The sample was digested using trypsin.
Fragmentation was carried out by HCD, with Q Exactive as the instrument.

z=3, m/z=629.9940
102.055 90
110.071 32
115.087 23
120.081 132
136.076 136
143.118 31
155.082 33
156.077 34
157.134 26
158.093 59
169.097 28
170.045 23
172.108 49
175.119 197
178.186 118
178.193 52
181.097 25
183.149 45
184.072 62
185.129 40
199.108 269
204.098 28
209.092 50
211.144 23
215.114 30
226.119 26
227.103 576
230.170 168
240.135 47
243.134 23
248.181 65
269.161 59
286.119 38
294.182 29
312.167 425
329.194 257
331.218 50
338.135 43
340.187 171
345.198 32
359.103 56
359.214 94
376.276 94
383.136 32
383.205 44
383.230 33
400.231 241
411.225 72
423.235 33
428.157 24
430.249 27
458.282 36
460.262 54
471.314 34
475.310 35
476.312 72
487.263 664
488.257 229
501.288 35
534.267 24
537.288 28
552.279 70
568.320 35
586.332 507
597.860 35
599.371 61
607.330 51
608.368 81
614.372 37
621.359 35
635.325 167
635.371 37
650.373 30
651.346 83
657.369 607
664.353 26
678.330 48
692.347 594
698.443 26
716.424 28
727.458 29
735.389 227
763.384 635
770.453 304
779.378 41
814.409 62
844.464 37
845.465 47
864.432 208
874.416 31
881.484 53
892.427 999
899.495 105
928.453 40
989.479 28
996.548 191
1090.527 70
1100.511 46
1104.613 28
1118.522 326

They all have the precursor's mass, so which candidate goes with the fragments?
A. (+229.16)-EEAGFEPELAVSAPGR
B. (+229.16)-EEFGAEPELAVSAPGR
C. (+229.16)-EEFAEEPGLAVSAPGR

Pick B, (+229.16)-EEFGAEPELAVSAPGR. Matched b and y ions stand at 15 for A, 17 for B and 11 for C.

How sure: 99%
Fragment matches:
| m/z | ion |
|---|---|
| 102.06 | imm. E |
| 120.08 | imm. F |
| 155.08 | int. PG |
| 157.13 | int. LA-CO |
| 158.09 | y1-NH3 |
| 169.10 | int. AP |
| 175.12 | y1 |
| 185.13 | int. LA |
| 199.11 | int. EP-CO |
| 209.09 | int. EP-H2O |
| 215.11 | y2-NH3 |
| 226.12 | int. APG |
| 227.10 | int. EP |
| 230.17 | tag ion |
| 243.13 | int. EL |
| 312.17 | y3-NH3 |
| 329.19 | y3 |
| 331.22 | a1 |
| 340.19 | int. PEL |
| 359.21 | b1 |
| 383.21 | y4-NH3 |
| 400.23 | y4 |
| 411.23 | int. PELA |
| 460.26 | a2 |
| 487.26 | y5 |
| 488.26 | b2 |
| 568.32 | y6-H2O |
| 586.33 | y6 |
| 607.33 | a3 |
| 635.33 | b3 |
| 657.37 | y7 |
| 664.35 | a4 |
| 692.35 | b4 |
| 735.39 | a5 |
| 763.38 | b5 |
| 770.45 | y8 |
| 864.43 | a6 |
| 874.42 | b6-H2O |
| 881.48 | y9-H2O |
| 892.43 | b6 |
| 899.50 | y9 |
| 989.48 | b7 |
| 996.55 | y10 |
| 1090.53 | a8 |
| 1100.51 | b8-H2O |
| 1118.52 | b8 |